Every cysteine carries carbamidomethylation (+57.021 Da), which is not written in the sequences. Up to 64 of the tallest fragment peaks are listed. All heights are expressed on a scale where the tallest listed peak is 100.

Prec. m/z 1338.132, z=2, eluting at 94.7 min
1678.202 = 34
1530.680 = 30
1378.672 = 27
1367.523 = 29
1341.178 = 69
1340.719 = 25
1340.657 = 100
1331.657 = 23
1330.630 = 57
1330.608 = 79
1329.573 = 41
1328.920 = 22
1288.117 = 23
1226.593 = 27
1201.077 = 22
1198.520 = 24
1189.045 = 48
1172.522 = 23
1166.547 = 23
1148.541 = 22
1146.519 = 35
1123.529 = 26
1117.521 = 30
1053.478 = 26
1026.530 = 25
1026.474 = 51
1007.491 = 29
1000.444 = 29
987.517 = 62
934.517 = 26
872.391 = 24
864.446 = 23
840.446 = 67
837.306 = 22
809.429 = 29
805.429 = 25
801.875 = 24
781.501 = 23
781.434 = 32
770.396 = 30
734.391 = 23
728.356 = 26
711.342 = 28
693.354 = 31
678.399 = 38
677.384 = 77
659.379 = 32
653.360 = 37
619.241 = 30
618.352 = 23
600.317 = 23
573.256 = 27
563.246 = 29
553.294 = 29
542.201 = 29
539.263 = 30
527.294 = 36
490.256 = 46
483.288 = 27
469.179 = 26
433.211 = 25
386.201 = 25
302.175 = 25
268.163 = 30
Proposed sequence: IYISSLYFGTDPYEYEMIDSIR
Estimated probability: 90%
Other candidates: none
Mods: none; Molecular formula: C124H179N25O39S; Monoisotopic mass: 2674.2513 Da; Backbone bonds with an ion: 7 of 21; From protein: CDP-diacylglycerol--glycerol-3-phosphate 3-phosphatidyltransferase (XAT740_LOCUS38918, A0A815SES3); Position in protein: 42-63; Precursor neutral mass: 2674.249 Da; Stretches of unproven order: I1-L6, G9-T10, D11-E14, Y15-E16, M17-I18, D19-R22
Peak assignments:
| m/z | ion |
|---|---|
| 677.384 | b6 |
| 840.446 | b7 |
| 987.517 | b8 |
| 1026.474 | y8 |
| 490.256 | y4 |
| 659.379 | b6-18 |
| 1530.680 | y12 |
| 1026.530 | b9-18 |
| 734.391 | y6 |

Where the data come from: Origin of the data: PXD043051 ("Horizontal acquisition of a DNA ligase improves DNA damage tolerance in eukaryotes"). Organism: Adineta vaga. Conditions of this sample: material: whole animal soluble protein extract. Digestion protease: trypsin. Note that the instrument was timsTOF Pro.